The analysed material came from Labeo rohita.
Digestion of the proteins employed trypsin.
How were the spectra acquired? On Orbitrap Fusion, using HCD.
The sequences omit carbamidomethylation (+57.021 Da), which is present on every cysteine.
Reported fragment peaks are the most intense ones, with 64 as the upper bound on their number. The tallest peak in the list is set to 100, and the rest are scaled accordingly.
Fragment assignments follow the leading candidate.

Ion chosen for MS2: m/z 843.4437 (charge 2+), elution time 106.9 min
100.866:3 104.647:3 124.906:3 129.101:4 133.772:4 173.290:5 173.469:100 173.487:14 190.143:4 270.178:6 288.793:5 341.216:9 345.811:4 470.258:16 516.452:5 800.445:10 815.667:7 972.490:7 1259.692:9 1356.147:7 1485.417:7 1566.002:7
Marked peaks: y7 = 800.445, y9 = 972.490, b2 = 270.178, b3 = 341.216, b4 = 470.258, a1 = 129.101
Best match: [Carbamyl]-LLAEMLGDPLDTQVK (40%)